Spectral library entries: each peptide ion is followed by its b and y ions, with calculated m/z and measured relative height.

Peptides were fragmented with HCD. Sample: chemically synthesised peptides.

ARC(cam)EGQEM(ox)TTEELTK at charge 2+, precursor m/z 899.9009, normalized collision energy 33
productMz=147.1128 | rel=50.0 | label=y(1)
productMz=228.1455 | rel=8.0 | label=b(2)
productMz=248.1605 | rel=100.0 | label=y(2)
productMz=361.2445 | rel=38.0 | label=y(3)
productMz=489.6920 | rel=8.0 | label=b(8)(2+)
productMz=490.2871 | rel=23.0 | label=y(4)
productMz=517.2188 | rel=16.0 | label=b(4)
productMz=619.3297 | rel=10.0 | label=y(5)
productMz=655.2610 | rel=13.0 | label=b(11)(2+)
productMz=702.2988 | rel=22.0 | label=b(6)
productMz=719.7823 | rel=11.0 | label=b(12)(2+)
productMz=720.3774 | rel=13.0 | label=y(6)
productMz=821.4251 | rel=9.0 | label=y(7)
productMz=831.3414 | rel=35.0 | label=b(7)
productMz=978.3768 | rel=16.0 | label=b(8)
productMz=1079.4244 | rel=9.0 | label=b(9)
productMz=1180.4722 | rel=8.0 | label=b(10)
productMz=1309.5148 | rel=13.0 | label=b(11)
productMz=1438.5574 | rel=27.0 | label=b(12)
productMz=1551.6414 | rel=16.0 | label=b(13)

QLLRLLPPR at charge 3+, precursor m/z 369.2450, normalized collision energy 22
productMz=175.1190 | rel=8.0 | label=y(1)
productMz=185.1159 | rel=5.0 | label=y(3)(2+)
productMz=242.1499 | rel=1.0 | label=b(2)
productMz=272.1717 | rel=5.0 | label=y(2)
productMz=312.7132 | rel=3.0 | label=b(5)(2+)
productMz=369.2245 | rel=100.0 | label=y(3)
productMz=376.2505 | rel=5.0 | label=y(6)(2+)
productMz=432.7925 | rel=24.0 | label=y(7)(2+)
productMz=482.3085 | rel=2.0 | label=y(4)
productMz=489.3346 | rel=11.0 | label=y(8)(2+)
productMz=595.3926 | rel=2.0 | label=y(5)
productMz=624.4191 | rel=4.0 | label=b(5)

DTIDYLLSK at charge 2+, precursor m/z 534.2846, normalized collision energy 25
productMz=147.1128 | rel=2.0 | label=y(1)
productMz=217.0819 | rel=38.0 | label=b(2)
productMz=234.1448 | rel=12.0 | label=y(2)
productMz=330.1660 | rel=3.0 | label=b(3)
productMz=347.2289 | rel=9.0 | label=y(3)
productMz=426.2473 | rel=16.0 | label=y(7)(2+)
productMz=445.1929 | rel=4.0 | label=b(4)
productMz=460.3130 | rel=7.0 | label=y(4)
productMz=476.7711 | rel=2.0 | label=y(8)(2+)
productMz=608.2562 | rel=2.0 | label=b(5)
productMz=623.3763 | rel=23.0 | label=y(5)
productMz=721.3403 | rel=2.0 | label=b(6)
productMz=738.4033 | rel=100.0 | label=y(6)
productMz=851.4873 | rel=78.0 | label=y(7)

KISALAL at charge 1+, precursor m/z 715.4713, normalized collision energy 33
productMz=203.1390 | rel=19.0 | label=y(2)
productMz=242.1863 | rel=19.0 | label=b(2)
productMz=316.2231 | rel=15.0 | label=y(3)
productMz=329.2183 | rel=22.0 | label=b(3)
productMz=400.2554 | rel=47.0 | label=b(4)
productMz=474.2922 | rel=8.0 | label=y(5)
productMz=513.3395 | rel=100.0 | label=b(5)
productMz=584.3766 | rel=88.0 | label=b(6)
productMz=587.3763 | rel=3.0 | label=y(6)

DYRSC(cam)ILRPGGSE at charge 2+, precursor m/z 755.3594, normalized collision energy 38
productMz=148.0604 | rel=10.0 | label=y(1)
productMz=235.0925 | rel=7.0 | label=y(2)
productMz=279.0975 | rel=5.0 | label=b(2)
productMz=292.1139 | rel=2.0 | label=y(3)
productMz=349.1354 | rel=2.0 | label=y(4)
productMz=435.1987 | rel=6.0 | label=b(3)
productMz=446.1881 | rel=38.0 | label=y(5)
productMz=522.2307 | rel=3.0 | label=b(4)
productMz=532.7689 | rel=4.0 | label=b(8)(2+)
productMz=602.2892 | rel=9.0 | label=y(6)
productMz=616.3142 | rel=6.0 | label=y(11)(2+)
productMz=681.8328 | rel=3.0 | label=b(12)(2+)
productMz=682.2614 | rel=5.0 | label=b(5)
productMz=697.8459 | rel=100.0 | label=y(12)(2+)
productMz=715.3734 | rel=15.0 | label=y(7)
productMz=795.3454 | rel=10.0 | label=b(6)
productMz=828.4574 | rel=10.0 | label=y(8)
productMz=908.4294 | rel=7.0 | label=b(7)
productMz=988.4880 | rel=11.0 | label=y(9)
productMz=1075.5200 | rel=31.0 | label=y(10)

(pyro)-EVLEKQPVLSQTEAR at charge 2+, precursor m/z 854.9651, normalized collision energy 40
productMz=175.1190 | rel=12.0 | label=y(1)
productMz=211.1077 | rel=1.0 | label=b(2)
productMz=246.1561 | rel=19.0 | label=y(2)
productMz=324.1918 | rel=16.0 | label=b(3)
productMz=375.1987 | rel=3.0 | label=y(3)
productMz=453.2344 | rel=2.0 | label=b(4)
productMz=476.2463 | rel=4.0 | label=y(4)
productMz=604.3049 | rel=3.0 | label=y(5)
productMz=691.3369 | rel=16.0 | label=y(6)
productMz=709.3879 | rel=11.0 | label=b(6)
productMz=804.4210 | rel=13.0 | label=y(7)
productMz=903.4894 | rel=8.0 | label=y(8)
productMz=1000.5422 | rel=100.0 | label=y(9)
productMz=1128.6007 | rel=18.0 | label=y(10)
productMz=1256.6957 | rel=6.0 | label=y(11)
productMz=1385.7383 | rel=2.0 | label=y(12)

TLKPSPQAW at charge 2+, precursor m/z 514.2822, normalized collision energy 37
productMz=205.0972 | rel=100.0 | label=y(1)
productMz=215.1390 | rel=18.0 | label=b(2)
productMz=276.1343 | rel=33.0 | label=y(2)
productMz=312.6894 | rel=7.0 | label=b(6)(2+)
productMz=343.2340 | rel=4.0 | label=b(3)
productMz=376.7187 | rel=3.0 | label=b(7)(2+)
productMz=440.2867 | rel=4.0 | label=b(4)
productMz=501.2456 | rel=15.0 | label=y(4)
productMz=527.3188 | rel=20.0 | label=b(5)
productMz=588.2776 | rel=2.0 | label=y(5)
productMz=624.3715 | rel=3.0 | label=b(6)
productMz=685.3304 | rel=7.0 | label=y(6)
productMz=752.4301 | rel=13.0 | label=b(7)
productMz=813.4254 | rel=21.0 | label=y(7)
productMz=823.4672 | rel=8.0 | label=b(8)

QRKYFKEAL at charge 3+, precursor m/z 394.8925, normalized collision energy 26
productMz=132.1019 | rel=67.4 | label=y(1)
productMz=203.1390 | rel=16.9 | label=y(2)
productMz=285.1670 | rel=7.9 | label=b(2)
productMz=288.6663 | rel=7.9 | label=b(4)(2+)
productMz=304.1761 | rel=2.2 | label=y(5)(2+)
productMz=362.2005 | rel=2.2 | label=b(5)(2+)
productMz=385.7078 | rel=3.4 | label=y(6)(2+)
productMz=413.2619 | rel=20.2 | label=b(3)
productMz=426.2480 | rel=22.5 | label=b(6)(2+)
productMz=449.7553 | rel=2.2 | label=y(7)(2+)
productMz=460.2766 | rel=15.7 | label=y(4)
productMz=490.7693 | rel=27.0 | label=b(7)(2+)
productMz=526.2878 | rel=100.0 | label=b(8)(2+)
productMz=527.8058 | rel=5.6 | label=y(8)(2+)
productMz=576.3253 | rel=5.6 | label=b(4)
productMz=607.3450 | rel=21.4 | label=y(5)
productMz=723.3937 | rel=11.2 | label=b(5)
productMz=770.4083 | rel=4.5 | label=y(6)
productMz=851.4886 | rel=5.6 | label=b(6)